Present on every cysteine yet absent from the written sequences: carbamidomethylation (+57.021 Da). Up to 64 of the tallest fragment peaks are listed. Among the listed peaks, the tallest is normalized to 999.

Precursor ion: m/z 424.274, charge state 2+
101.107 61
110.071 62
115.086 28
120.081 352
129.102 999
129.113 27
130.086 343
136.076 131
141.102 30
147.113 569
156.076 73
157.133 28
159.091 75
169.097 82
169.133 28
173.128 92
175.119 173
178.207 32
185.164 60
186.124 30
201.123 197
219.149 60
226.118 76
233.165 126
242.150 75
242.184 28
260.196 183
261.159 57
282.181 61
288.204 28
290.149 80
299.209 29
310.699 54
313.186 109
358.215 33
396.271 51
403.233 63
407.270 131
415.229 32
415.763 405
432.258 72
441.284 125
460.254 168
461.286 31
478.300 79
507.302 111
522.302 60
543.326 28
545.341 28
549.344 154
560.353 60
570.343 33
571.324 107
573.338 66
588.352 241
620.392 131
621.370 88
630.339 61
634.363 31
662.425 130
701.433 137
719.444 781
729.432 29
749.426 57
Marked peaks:
129.102	y1-H2O
719.444	y7
147.113	y1
415.763	precursor-NH3²⁺
120.081	immonium F
130.086	y1-NH3
588.352	b6
260.196	y2
549.344	y5
701.433	b7
407.270	y3
662.425	y6
233.165	int FL-CO
441.284	b5
313.186	int GLAA
571.324	b6-NH3
169.097	b2-NH3
290.149	int AAF
478.300	y4
242.150	int GLA
403.233	int LAAF
282.181	b3-NH3
101.107	a1
560.353	a6
261.159	int FL
570.343	b6-H2O
461.286	y4-NH3
186.124	b2
299.209	b3
242.184	y2-H2O
Ranking: {"KGLAAFLK": "confident"}
Modified residues: none
Formula: C41H70N10O9
Explained intensity: 71%
Backbone bonds with an ion: 7 of 7
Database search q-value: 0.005
Precursor neutral mass: 846.533 Da
Specificity: one end was not made by the enzyme

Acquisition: The sample: run type: standard; material: synthetic tryptic peptide pool. Peptides were fragmented with HCD and the spectra were recorded on Orbitrap Fusion ETD. Origin: chemical peptide synthesis.